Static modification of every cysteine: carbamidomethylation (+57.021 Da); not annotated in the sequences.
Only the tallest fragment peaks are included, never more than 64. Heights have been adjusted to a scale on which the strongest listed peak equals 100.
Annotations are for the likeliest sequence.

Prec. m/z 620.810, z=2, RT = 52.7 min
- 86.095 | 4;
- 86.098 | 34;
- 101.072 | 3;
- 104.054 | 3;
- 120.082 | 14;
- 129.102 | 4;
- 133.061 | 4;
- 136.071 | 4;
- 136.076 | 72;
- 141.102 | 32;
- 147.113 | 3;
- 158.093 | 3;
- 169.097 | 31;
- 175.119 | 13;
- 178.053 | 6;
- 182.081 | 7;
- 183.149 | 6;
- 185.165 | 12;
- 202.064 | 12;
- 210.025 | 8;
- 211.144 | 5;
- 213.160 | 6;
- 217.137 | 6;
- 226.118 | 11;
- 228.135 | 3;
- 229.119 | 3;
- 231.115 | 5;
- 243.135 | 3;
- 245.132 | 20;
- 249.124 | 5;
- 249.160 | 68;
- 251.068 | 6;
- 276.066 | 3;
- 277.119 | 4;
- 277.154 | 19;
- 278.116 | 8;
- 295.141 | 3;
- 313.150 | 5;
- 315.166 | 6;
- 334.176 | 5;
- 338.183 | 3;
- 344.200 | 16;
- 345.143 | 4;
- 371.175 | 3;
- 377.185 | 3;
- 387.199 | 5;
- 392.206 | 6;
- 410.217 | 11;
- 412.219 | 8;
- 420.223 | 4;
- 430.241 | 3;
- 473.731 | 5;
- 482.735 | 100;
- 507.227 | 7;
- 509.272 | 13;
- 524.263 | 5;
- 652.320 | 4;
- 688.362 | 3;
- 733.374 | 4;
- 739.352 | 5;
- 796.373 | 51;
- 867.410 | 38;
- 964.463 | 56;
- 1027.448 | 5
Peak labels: 175.119 is y1 +R, 338.183 is y2 +Y, 524.263 is y3 +W, 652.320 is y4 +Q, 739.352 is y5 +S, 796.373 is y6 +G, 867.410 is y7 +A, 964.463 is y8 +P, 482.735 is y8(2+), 277.154 is b2 +YL, 158.093 is y1-NH3, 473.731 is y8-H2O(2+), 249.160 is a2, 141.102 is PA-CO internal, 169.097 is PA internal, 183.149 is LP-CO internal, 211.144 is LP internal, 226.118 is PAG internal, 313.150 is PAGS internal, 86.098 is L/I immonium, 101.072 is Q immonium, 136.076 is Y immonium
Top hit: YLPAGSQWYR 0.99
Modifications: none
Formula: C59H81N15O15
Theoretical neutral mass: 1239.6037 Da
Backbone bonds with an ion: 8 of 9
Protein: Alpha-glucosidase (PLOB_00004535, A0ABN8N9R5)
Precursor neutral mass: 1239.605 Da
Order not shown by the fragments: Y1-L2

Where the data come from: Species of origin: Porites lobata. Experimental condition: material: coral fragment; extract: host S9 post-mitochondrial protein fraction, tryptic digest. Peptides were produced with trypsin as the protease. The peptide ions were fragmented by HCD; the mass spectrometer was Q Exactive.